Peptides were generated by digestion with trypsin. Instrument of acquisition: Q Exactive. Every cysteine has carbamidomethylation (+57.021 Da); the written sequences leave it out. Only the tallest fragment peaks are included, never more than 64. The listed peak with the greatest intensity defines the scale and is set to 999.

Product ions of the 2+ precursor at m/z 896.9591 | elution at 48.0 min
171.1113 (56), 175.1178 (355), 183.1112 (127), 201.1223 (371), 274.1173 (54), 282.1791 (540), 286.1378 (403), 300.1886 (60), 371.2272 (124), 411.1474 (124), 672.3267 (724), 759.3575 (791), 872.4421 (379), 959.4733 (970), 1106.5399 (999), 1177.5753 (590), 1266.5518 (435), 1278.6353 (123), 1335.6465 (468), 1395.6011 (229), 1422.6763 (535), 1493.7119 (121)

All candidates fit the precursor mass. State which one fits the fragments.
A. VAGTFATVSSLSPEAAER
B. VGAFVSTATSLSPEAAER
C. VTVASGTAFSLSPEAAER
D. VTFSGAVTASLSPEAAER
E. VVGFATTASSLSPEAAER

C
b and y ions matched in the spectrum: 6 for A, 5 for B, 14 for C, 6 for D and 5 for E.

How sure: 0.99
Labelled peaks: internal VA at 171.1113, y1 at 175.1178, b2-H2O at 183.1112, b2 at 201.1223, b3-H2O at 282.1791, b3 at 300.1886, b4 at 371.2272, y6 at 672.3267, y7 at 759.3575, y8 at 872.4421, y9 at 959.4733, y10 at 1106.5399, y11 at 1177.5753, y12 at 1278.6353, y13 at 1335.6465, y14 at 1422.6763, y15 at 1493.7119